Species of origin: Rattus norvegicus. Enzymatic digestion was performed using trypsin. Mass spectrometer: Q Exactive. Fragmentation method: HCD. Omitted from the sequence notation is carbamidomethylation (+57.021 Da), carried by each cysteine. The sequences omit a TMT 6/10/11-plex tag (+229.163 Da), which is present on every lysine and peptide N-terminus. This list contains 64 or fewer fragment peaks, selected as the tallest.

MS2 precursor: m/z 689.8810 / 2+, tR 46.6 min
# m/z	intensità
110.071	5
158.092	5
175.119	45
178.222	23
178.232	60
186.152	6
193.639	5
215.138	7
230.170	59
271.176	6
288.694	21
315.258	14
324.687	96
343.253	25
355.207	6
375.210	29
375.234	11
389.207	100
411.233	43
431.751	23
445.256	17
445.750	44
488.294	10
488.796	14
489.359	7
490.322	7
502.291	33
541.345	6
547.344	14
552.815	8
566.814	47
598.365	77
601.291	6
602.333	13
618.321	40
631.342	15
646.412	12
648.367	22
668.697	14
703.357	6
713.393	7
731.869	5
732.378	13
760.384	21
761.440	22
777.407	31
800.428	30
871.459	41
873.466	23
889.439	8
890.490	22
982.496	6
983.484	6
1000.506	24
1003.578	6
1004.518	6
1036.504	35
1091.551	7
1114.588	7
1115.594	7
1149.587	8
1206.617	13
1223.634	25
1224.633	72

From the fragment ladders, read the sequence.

With a charge of 2+, the precursor at m/z 689.8810 amounts to 1377.747 Da as a neutral molecule.

In the y series, reading runs from the C-terminus and begins at water plus a proton (19.018):
y1 175.119: +156.101 = R
y3 375.234: +200.115 = perhaps L/I + S, or T + V (order unknown)
y5 618.321: +243.087 = perhaps D + Q, or E + N, or G + W (order unknown)
y ion 889.439: +271.118 = perhaps D + R (order unknown)
y ion 1036.504: +147.065 = F
Remaining mass between the last y ion and MH+: 342.25 = L/I with the terminal +229.16

b ions: N-terminus first, starting mass one proton (1.007):
b1 343.253: +342.246 = L/I with the terminal +229.16
b2 490.322: +147.069 = F
b3 547.344: +57.022 = G
b4 646.412: +99.068 = V
b5 761.440: +115.028 = D
b7 1004.518: +243.078 = perhaps D + Q, or E + N (order unknown)
b8 1091.551: +87.033 = S
Delta mass, final b ion to full peptide (MH+ minus water): 269.19 = perhaps L/I + R (order unknown)

b 1091.551 plus y 175.119 differs from the neutral mass plus two protons by 113.09 = L/I

That gives LFGVD{243.078}SLR; these steps do not settle the rest. L = Leu or Ile.

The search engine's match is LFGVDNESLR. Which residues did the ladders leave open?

243.078 Da is NE, whose residues add up to 243.086.
Whole peptide: calculated 1377.746 Da, measured 1377.747.

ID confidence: 99%
Interpreted peaks: 230.170 cleaved tag; 175.119 y1; 618.321 y5; 1036.504 y9; 343.253 b1; 761.440 b5; 315.258 a1; 547.344 b3; 646.412 b4; 375.234 y3; 889.439 y8; 490.322 b2; 1091.551 b8; 1004.518 b7; 271.176 y2-NH3; 601.291 y5-NH3; 158.092 y1-NH3